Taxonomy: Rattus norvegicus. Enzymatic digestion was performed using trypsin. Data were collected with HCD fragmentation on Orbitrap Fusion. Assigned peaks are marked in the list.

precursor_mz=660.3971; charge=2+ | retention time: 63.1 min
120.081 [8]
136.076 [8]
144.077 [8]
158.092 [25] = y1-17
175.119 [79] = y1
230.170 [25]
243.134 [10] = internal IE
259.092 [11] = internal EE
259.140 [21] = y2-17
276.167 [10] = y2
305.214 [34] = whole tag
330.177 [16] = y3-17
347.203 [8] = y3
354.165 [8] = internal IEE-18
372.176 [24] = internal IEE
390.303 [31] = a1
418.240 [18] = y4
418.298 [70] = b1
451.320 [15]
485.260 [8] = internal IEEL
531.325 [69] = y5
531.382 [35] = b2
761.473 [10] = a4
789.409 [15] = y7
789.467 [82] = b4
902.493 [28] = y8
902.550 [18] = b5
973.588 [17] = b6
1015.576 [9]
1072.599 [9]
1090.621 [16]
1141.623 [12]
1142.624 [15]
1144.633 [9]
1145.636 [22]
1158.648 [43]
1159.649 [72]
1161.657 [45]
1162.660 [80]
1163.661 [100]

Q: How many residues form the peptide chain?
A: Length: 9 residues.

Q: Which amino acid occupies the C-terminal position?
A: Arginine (R).

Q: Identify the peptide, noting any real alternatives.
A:
  [TMTpro]-LIEELAATR - very strong

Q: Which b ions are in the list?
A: b1, b2, b4, b5 and b6.

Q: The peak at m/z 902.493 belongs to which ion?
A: Ion y8 is the peak at m/z 902.493: the last 8 residues (IEELAATR), charge 1+.

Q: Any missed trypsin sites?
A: No missed sites.